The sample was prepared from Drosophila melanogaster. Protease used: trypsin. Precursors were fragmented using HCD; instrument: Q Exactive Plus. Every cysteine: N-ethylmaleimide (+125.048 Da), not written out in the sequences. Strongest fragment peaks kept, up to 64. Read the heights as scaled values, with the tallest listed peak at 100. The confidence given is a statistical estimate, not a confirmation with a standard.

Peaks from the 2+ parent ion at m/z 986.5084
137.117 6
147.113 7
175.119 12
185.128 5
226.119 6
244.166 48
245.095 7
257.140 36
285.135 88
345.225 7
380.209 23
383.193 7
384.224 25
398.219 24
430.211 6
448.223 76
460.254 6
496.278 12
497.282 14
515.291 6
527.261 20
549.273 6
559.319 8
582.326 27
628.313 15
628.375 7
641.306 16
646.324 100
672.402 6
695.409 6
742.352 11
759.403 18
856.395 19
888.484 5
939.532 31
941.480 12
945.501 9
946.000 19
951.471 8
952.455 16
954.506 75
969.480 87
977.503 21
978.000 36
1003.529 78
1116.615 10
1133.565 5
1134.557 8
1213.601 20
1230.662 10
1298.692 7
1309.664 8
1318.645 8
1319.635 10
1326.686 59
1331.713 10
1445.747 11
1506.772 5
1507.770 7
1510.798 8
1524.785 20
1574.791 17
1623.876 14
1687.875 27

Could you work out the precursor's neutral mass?
1971.002 Da, calculated as (m/z − 1.00728) × 2.

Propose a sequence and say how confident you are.
#1 HFIENTNLPFLPTPM(+15.99)GK, probability 99%

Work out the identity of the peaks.
- 147.113: y1
- 245.095: int(PM(+15.99))
- 257.140: a2
- 285.135: b2
- 380.209: b3-H2O
- 384.224: y4-CH4SO
- 398.219: b3
- 430.211: y4-H2O
- 448.223: y4
- 527.261: b4
- 549.273: y5
- 582.326: y6-CH4SO
- 628.313: y6-H2O
- 641.306: b5
- 646.324: y6
- 695.409: y7-CH4SO
- 742.352: b6
- 759.403: y7
- 856.395: b7
- 939.532: y9-CH4SO
- 941.480: a8
- 951.471: b8-H2O
- 952.455: b8-NH3
- 954.506: prec-CH4SO²⁺
- 969.480: b8
- 977.503: prec-H2O²⁺
- 978.000: prec-NH3²⁺
- 1003.529: y9
- 1116.615: y10
- 1213.601: b10
- 1230.662: y11
- 1298.692: a11
- 1309.664: b11-NH3
- 1326.686: b11
- 1331.713: y12
- 1445.747: y13
- 1506.772: b13-H2O
- 1507.770: b13-NH3
- 1510.798: y14-CH4SO
- 1524.785: b13
- 1574.791: y14
- 1623.876: y15-CH4SO
- 1687.875: y15

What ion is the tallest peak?
The ion at m/z 646.324 is y6, corresponding to the last 6 residues (PTPMGK), charge 1+.

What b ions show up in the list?
b2, b3, b4, b5, b6, b7, b8, b10, b11 and b13.

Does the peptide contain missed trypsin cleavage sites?
Zero.

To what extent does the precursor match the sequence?
Error +5.0 ppm vs. calculated m/z 986.5035.